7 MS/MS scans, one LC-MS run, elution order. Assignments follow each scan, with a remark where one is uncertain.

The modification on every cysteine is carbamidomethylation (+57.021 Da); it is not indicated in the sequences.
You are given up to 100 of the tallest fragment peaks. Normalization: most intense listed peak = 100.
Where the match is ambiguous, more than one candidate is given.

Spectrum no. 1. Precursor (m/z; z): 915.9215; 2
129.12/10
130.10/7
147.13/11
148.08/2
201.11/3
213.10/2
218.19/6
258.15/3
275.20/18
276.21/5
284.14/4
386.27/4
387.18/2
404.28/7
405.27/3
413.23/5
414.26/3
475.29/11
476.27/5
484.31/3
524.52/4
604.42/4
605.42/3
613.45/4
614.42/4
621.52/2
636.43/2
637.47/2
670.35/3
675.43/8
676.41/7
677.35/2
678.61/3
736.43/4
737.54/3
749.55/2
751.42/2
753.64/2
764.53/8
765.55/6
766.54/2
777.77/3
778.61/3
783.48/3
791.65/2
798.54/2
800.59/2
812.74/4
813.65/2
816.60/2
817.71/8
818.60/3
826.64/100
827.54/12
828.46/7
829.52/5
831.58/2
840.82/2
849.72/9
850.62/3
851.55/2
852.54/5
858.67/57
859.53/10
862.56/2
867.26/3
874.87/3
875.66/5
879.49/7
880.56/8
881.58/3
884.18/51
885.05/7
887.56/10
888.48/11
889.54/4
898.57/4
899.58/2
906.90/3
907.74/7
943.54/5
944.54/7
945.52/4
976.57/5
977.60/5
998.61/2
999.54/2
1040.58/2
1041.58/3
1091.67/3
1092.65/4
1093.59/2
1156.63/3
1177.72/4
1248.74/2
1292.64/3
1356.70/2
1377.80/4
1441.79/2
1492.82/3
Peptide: DPM[Oxidation]REGLQ[Deamidated]PDAEAEGAK
Chance of being right: 0.55
Competing matches: DPM[Oxidation]REGLQPDAEAEGAK picked at isotope +1 (0.35)
Assignments under the best match: y1+ 147.13, y2+ 218.19, y3+ 275.20, y4+ 404.28, y5+ 475.29, y6+ 604.42, y7+ 675.43, y9+ 887.56, y14++ 736.43, y16++ 858.67, b2+ 213.10, b8+ 944.54, b9+ 1041.58, b10+ 1156.63, b12+ 1356.70, y1-H2O+ 129.12, y2-NH3+ 201.11, y3-NH3+ 258.15, y4-H2O+ 386.27, y10-NH3+ 999.54, y16-H2O++ 849.72, y4+ isotope 405.27, b8+ isotope 945.52

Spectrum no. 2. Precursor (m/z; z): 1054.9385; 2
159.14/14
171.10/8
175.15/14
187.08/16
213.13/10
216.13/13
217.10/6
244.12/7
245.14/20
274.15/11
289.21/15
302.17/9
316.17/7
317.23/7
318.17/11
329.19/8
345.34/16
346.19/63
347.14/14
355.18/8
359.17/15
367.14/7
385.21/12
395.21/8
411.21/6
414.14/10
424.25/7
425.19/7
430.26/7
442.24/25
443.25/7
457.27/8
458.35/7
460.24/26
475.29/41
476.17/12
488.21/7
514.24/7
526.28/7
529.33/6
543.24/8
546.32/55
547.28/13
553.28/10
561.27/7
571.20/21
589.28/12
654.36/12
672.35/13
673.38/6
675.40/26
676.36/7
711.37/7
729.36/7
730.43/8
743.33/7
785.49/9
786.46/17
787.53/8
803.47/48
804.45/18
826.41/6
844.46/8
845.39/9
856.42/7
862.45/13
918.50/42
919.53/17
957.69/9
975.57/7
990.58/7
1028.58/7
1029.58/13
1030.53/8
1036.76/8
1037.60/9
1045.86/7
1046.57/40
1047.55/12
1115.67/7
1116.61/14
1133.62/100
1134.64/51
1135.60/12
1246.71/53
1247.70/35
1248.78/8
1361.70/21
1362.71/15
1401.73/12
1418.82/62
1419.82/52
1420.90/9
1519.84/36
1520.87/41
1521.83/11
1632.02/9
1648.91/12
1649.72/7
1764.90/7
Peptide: TGGEDETGDLSQDQEAEGNR picked at isotope +1
Chance of being right: 0.99
Share of listed intensity explained: 73%; Bond coverage: 18 of 19
Assignments: y1+ 175.15, y2+ 289.21, y3+ 346.19, y4+ 475.29, y5+ 546.32, y6+ 675.40, y7+ 803.47, y8+ 918.50, y9+ 1046.57, y10+ 1133.62, y11+ 1246.71, y12+ 1361.70, y13+ 1418.82, y14+ 1519.84, y15+ 1648.91, b2+ 159.14, b3+ 216.13, b4+ 345.34, b5+ 460.24, b6+ 589.28, b9+ 862.45, y3-NH3+ 329.19, y4-H2O+ 457.27, y5-NH3+ 529.33, y7-H2O+ 785.49, y7-NH3+ 786.46, y9-H2O+ 1028.58, y9-NH3+ 1029.58, y10-H2O+ 1115.67, y10-NH3+ 1116.61, y13-NH3+ 1401.73, b5-H2O+ 442.24, b7-H2O+ 672.35, b8-H2O+ 729.36, b9-H2O+ 844.46, b9-NH3+ 845.39, a4+ 317.23, a6+ 561.27, y4+ isotope 476.17, y5+ isotope 547.28, y6+ isotope 676.36, y7-NH3+ isotope 787.53, y7+ isotope 804.45, y8+ isotope 919.53, y9-NH3+ isotope 1030.53, y9+ isotope 1047.55, y10+ isotope 1134.64, y11+ isotope 1247.70, y12+ isotope 1362.71, y13+ isotope 1419.82, y14+ isotope 1520.87, y15+ isotope 1649.72

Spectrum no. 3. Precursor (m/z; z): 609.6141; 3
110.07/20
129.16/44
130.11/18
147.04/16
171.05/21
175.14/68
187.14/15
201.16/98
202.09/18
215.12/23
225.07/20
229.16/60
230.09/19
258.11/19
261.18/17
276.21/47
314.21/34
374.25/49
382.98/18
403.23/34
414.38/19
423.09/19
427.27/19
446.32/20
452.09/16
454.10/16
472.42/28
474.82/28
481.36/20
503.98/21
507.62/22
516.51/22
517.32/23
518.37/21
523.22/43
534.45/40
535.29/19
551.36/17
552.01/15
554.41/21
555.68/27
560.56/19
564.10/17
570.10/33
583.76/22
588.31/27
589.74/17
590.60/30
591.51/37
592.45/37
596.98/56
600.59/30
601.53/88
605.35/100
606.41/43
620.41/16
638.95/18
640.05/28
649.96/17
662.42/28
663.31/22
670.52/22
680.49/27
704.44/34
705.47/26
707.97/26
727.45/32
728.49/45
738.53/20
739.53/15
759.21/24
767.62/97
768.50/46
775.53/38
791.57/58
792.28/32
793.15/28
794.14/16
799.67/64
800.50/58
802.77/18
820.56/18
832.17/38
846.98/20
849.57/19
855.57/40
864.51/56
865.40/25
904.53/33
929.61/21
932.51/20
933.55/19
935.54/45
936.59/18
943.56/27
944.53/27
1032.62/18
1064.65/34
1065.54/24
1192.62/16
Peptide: VEGSNM[Oxidation]KEACVAMLDR picked at isotope +1
Chance of being right: 0.99
Share of listed intensity explained: 31%; Bond coverage: 12 of 15
Assignments: y1+ 175.14, y3+ 403.23, y4+ 534.45, y5+ 605.35, y6+ 704.44, y7+ 864.51, y8+ 935.54, y9+ 1064.65, y10+ 1192.62, y10++ 596.98, y11++ 670.52, y12++ 727.45, y14++ 799.67, b2+ 229.16, b8++ 446.32, y4-NH3+ 517.32, a2+ 201.16, a3+ 258.11, y4+ isotope 535.29, y5+ isotope 606.41, y7+ isotope 865.40, y8+ isotope 936.59, y9+ isotope 1065.54

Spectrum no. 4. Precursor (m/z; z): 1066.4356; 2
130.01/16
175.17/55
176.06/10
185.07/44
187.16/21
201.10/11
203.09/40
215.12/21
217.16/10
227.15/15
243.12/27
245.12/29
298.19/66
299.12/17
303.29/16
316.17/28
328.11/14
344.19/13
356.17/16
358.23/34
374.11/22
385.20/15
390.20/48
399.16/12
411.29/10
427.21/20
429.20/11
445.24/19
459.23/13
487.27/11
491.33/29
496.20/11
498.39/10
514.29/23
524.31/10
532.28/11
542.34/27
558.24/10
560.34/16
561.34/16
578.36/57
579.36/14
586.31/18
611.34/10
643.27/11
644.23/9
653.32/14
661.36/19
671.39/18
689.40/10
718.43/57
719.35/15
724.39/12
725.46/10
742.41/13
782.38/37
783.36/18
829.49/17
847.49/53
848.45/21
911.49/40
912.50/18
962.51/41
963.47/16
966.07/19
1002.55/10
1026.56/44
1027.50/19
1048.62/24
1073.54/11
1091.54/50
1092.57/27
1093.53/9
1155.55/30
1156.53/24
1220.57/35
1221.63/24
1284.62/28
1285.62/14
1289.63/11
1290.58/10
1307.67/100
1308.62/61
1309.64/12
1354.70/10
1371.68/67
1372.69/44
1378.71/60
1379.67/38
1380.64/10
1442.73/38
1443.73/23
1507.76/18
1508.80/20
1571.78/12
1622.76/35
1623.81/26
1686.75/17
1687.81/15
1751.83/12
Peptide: TTLEDEASEEDEGM[Oxidation]STSQR picked at isotope +1
Chance of being right: 0.99
Share of listed intensity explained: 51%; Bond coverage: 16 of 18
Assignments: y2+ 303.29, y3+ 390.20, y4+ 491.33, y5+ 578.36, y6+ 725.46, y7+ 782.38, y8+ 911.49, y9+ 1026.56, y10+ 1155.55, y11+ 1284.62, y12+ 1371.68, y13+ 1442.73, y14+ 1571.78, y15+ 1686.75, b2+ 203.09, b3+ 316.17, b4+ 445.24, b5+ 560.34, b6+ 689.40, b8+ 847.49, b11+ 1220.57, y5-NH3+ 561.34, b3-H2O+ 298.19, b4-H2O+ 427.21, b5-H2O+ 542.34, b6-H2O+ 671.39, b7-H2O+ 742.41, b8-H2O+ 829.49, b15-H2O+ 1622.76, a5+ 532.28, a6+ 661.36, y1+ or a2+ 175.17, y5+ isotope 579.36, y7+ isotope 783.36, b8+ isotope 848.45, y8+ isotope 912.50, y9+ isotope 1027.50, y10+ isotope 1156.53, b11+ isotope 1221.63, y11+ isotope 1285.62, y12+ isotope 1372.69, y13+ isotope 1443.73, b15-H2O+ isotope 1623.81, y15+ isotope 1687.81

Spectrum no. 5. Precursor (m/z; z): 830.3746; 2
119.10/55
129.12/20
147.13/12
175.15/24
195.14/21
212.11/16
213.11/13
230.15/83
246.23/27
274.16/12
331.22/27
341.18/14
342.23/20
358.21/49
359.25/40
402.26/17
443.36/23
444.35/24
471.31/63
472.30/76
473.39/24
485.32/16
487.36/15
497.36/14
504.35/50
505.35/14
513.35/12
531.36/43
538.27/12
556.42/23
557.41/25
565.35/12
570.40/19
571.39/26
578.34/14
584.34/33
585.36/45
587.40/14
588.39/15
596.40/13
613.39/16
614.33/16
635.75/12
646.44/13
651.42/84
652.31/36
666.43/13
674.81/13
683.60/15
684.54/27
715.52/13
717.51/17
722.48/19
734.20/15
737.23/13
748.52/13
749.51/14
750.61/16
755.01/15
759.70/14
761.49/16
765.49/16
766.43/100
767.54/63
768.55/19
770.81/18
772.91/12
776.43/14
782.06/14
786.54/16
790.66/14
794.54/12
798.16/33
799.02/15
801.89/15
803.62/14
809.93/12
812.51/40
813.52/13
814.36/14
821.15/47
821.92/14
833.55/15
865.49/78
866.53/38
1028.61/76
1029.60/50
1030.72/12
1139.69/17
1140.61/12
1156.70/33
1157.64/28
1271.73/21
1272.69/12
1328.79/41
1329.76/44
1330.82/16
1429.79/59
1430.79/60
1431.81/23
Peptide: TQTGDQYVDFSQNR picked at isotope +1
Chance of being right: 0.99
Share of listed intensity explained: 43%; Bond coverage: 10 of 13
Assignments: y1+ 175.15, y4+ 504.35, y5+ 651.42, y6+ 766.43, y7+ 865.49, y8+ 1028.61, y9+ 1156.70, y10+ 1271.73, y11+ 1328.79, y12+ 1429.79, y12++ 715.52, b2+ 230.15, b3+ 331.22, b7+ 794.54, y4-NH3+ 487.36, b2-H2O+ 212.11, b5-H2O+ 485.32, b6-H2O+ 613.39, b6-NH3+ 614.33, b7-H2O+ 776.43, precursor-H2O++ 821.15, y4+ isotope 505.35, y5+ isotope 652.31, y6+ isotope 767.54, y7+ isotope 866.53, y8+ isotope 1029.60, y9+ isotope 1157.64, y10+ isotope 1272.69, y12+ isotope 1430.79

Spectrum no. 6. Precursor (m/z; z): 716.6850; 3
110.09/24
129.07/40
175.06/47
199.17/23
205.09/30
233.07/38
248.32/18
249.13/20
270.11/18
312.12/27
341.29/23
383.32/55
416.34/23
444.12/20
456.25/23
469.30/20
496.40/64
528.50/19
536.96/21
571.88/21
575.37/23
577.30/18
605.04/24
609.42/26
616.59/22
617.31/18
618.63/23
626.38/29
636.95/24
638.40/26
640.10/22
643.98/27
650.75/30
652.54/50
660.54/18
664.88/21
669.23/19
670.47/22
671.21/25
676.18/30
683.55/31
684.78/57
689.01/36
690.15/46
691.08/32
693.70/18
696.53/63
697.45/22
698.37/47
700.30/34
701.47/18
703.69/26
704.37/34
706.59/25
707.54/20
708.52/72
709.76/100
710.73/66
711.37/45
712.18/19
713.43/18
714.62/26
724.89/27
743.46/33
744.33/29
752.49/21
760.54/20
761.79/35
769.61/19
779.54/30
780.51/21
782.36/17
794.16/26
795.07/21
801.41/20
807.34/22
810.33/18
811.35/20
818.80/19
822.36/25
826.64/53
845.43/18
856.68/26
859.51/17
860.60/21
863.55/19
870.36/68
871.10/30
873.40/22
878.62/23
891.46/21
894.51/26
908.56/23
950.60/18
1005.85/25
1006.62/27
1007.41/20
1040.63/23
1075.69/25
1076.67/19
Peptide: TMVYHTTGLANDM[Oxidation]SLIAHR picked at isotope +1
Chance of being right: 0.99
Share of listed intensity explained: 19%; Bond coverage: 10 of 18
Assignments: y1+ 175.06, y2+ 312.12, y3+ 383.32, y4+ 496.40, y5+ 609.42, y6+ 696.53, y9++ 536.96, y16++ 908.56, b2+ 233.07, b8+ 891.46, b10+ 1075.69, b15++ 826.64, a2+ 205.09, Imm-H 110.09, y6+ isotope 697.45, b10+ isotope 1076.67

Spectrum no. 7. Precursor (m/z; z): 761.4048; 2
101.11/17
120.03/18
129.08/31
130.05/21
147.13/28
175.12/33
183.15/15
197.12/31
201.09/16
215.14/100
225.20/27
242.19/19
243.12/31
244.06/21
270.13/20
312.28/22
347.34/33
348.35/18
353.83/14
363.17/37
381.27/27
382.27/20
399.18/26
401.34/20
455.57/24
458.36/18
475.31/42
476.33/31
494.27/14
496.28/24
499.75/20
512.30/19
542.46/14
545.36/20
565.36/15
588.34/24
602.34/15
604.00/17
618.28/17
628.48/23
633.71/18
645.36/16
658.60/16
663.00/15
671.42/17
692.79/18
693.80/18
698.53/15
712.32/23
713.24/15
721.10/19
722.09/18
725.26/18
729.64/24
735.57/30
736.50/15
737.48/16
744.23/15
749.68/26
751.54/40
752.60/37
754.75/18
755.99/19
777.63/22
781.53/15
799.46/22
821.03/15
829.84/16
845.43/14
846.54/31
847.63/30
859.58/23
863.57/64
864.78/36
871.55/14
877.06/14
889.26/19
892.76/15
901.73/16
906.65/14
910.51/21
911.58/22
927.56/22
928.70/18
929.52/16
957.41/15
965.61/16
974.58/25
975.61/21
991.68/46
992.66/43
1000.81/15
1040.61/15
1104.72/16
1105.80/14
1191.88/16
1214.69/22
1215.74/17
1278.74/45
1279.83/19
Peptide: EISSLQQM[Oxidation]IQTVK picked at isotope +1
Chance of being right: 0.99
Share of listed intensity explained: 33%; Bond coverage: 10 of 12
Assignments: y1+ 147.13, y3+ 347.34, y4+ 475.31, y5+ 588.34, y6+ 735.57, y7+ 863.57, y8+ 991.68, y9+ 1104.72, y10+ 1191.88, y11+ 1278.74, b2+ 243.12, b6+ 658.60, y1-H2O+ 129.08, y4-NH3+ 458.36, y8-NH3+ 974.58, b2-H2O+ 225.20, b3-H2O+ 312.28, b4-H2O+ 399.18, b5-H2O+ 512.30, a2+ 215.14, precursor-H2O++ 751.54, y6+ isotope 736.50, y9+ isotope 1105.80, y11+ isotope 1279.83

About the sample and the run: Organism: Toxoplasma gondii. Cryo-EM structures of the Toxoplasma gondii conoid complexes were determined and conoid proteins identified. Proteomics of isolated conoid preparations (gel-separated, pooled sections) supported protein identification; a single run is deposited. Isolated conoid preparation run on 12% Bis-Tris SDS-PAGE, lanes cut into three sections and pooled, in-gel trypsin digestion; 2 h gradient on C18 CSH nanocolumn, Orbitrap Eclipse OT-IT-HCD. Enzyme: trypsin. Measured on Orbitrap Eclipse. MS2 resolution: low (0.5 m/z tolerance).